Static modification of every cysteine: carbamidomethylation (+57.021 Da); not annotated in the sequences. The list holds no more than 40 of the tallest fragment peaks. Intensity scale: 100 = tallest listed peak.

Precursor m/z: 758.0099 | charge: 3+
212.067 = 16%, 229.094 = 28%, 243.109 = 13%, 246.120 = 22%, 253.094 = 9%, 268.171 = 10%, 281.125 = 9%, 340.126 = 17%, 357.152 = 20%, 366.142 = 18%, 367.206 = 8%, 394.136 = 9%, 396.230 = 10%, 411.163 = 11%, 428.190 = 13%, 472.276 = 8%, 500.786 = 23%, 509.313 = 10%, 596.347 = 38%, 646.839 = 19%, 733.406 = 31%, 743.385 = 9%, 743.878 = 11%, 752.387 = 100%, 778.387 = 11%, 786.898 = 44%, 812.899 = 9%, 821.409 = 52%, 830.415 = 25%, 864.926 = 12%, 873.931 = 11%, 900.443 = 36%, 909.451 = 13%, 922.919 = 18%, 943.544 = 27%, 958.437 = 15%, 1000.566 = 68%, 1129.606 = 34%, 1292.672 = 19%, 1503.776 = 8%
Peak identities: 268.171 (y2 +SR(+6)); 396.230 (y3 +Q); 509.313 (y4 +L); 596.347 (y5 +S); 733.406 (y6 +H); 367.206 (y6++); 943.544 (y8 +PL); 472.276 (y8++); 1000.566 (y9 +G); 500.786 (y9++); 1129.606 (y10 +E); 1292.672 (y11 +Y); 646.839 (y11++); 1503.776 (y13 +PN); 752.387 (y13++); 922.919 (y16++ +SSS(ph)); 958.437 (y17++ +A); 229.094 (b3 +NGG); 357.152 (b4 +Q); 428.190 (b5 +A); 743.385 (y13-H2O++); 743.878 (y13-NH3++); 786.898 (y14-H3PO4++); 830.415 (y15-H3PO4++); 873.931 (y16-H3PO4++); 909.451 (y17-H3PO4++); 212.067 (b3-NH3); 340.126 (b4-NH3); 411.163 (b5-NH3); 243.109 (int GGQ)
Rank 1: NGGQASSS(ph)PNYEGPLHSLQSR(+6)
Confidence: very high
Mods: phosphorylation on S8 and a heavy SILAC label on R21
Formula: C84[13C]6H141N30O37P
Calculated monoisotopic mass: 2271.0013 Da
Precursor error: +2.9 ppm
Protein: Transcription factor 4 (TCF4, P15884)
Order taken from the database: N1-G3, S6-S8, P9-N10, P14-L15, S20-R21

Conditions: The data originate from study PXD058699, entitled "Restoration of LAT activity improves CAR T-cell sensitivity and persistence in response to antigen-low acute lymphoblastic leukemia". The sample was sourced from Homo sapiens. The study asks why CD22BBz CAR T-cells respond poorly to antigen-low leukemia, using SILAC phosphoproteomics. CD22BBz CAR Jurkat cells were co-incubated for 15 minutes with NALM6 cells expressing wild-type or low CD22. Heavy and light CAR-Jurkat cells were mixed per replicate, with label-flip in two of four replicates. The sample: strain: Jurkat (CD22BBz CAR clone) co-incubated with NALM6; material: cells; time: 15 min co-incubation; extract: phosphopeptides (TiO2 and Fe-NTA enrichment); fraction: high pH fraction 11. Digestion protease: trypsin. Which instrument and fragmentation? Q Exactive HF-X and HCD.